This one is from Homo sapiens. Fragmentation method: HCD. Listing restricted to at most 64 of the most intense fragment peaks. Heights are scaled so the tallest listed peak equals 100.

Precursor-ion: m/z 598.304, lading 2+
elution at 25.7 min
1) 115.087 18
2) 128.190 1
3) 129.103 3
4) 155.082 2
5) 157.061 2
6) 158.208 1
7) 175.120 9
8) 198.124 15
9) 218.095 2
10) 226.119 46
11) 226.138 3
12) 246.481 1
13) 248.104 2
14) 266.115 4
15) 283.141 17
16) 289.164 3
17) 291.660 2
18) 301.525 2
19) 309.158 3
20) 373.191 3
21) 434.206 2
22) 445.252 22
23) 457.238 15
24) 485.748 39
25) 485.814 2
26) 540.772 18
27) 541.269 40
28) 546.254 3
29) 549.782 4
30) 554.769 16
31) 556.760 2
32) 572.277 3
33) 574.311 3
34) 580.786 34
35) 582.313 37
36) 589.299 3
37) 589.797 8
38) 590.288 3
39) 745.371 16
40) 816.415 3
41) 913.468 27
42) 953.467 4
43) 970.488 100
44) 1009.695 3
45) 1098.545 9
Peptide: PQGPAYHGVNR, probability 99%
Formula: C52H78N18O15 | Calculated mass: 1194.5894 Da | Intensity explained: 78% | Bond coverage: 9 of 10 | Protein match: AT-rich interactive domain-containing protein 1A (ARID1A, O14497) | Taxon: Homo sapiens | Residues the ladder does not order: G8-V9
What each peak is: 970.488: y9+, 226.119: b2+, 541.269: y10-NH3++, 485.748: y9++, 582.313: y5+, 913.468: y8+, 445.252: y4+, 283.141: b3+, 745.371: y6+, 198.124: a2+, 457.238: y8++, 1098.545: y10+, 175.120: y1+, 589.797: prec-NH3++, 549.782: y10++, 266.115: b3-NH3+, 953.467: y9-NH3+, 373.191: y6++, 289.164: y2+, 589.299: prec-H2O++, 816.415: y7+, 434.206: b5-NH3+, 291.660: y5++, 155.082: int. GP